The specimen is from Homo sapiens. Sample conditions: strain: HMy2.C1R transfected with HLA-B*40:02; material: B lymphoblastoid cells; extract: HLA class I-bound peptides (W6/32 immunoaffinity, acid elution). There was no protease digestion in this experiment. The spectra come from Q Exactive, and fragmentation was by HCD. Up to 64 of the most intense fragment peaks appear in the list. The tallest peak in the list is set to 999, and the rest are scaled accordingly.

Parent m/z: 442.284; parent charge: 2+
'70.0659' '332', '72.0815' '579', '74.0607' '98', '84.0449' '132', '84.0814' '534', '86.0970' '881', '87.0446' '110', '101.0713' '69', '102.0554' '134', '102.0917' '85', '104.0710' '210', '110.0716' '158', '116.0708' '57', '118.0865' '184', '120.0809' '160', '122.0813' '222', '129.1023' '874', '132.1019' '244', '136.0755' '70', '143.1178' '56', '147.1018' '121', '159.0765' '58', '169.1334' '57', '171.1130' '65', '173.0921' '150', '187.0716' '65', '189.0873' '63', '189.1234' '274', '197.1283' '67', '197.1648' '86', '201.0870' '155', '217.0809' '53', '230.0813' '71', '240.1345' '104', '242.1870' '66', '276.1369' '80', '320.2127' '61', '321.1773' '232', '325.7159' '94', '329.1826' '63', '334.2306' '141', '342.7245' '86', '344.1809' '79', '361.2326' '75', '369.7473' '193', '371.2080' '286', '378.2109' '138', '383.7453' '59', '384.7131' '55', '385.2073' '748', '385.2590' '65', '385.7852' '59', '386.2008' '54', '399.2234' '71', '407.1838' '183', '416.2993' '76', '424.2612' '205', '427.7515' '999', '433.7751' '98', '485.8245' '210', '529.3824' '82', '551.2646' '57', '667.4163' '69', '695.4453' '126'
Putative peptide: KEKPLVAV
Confidence: 80%
Close rivals: none
Precursor neutral mass: 882.553 Da
Fragment assignments: imm P 70.0659; imm V 72.0815; imm E-H2O 84.0449; imm K-NH3 84.0814; imm L/I 86.0970; imm E 102.0554; y1 118.0865; y2-H2O 171.1130; y2 189.1234; b2-H2O 240.1345; b7++ 383.7453; precursor-NH3++ 433.7751; b6 695.4453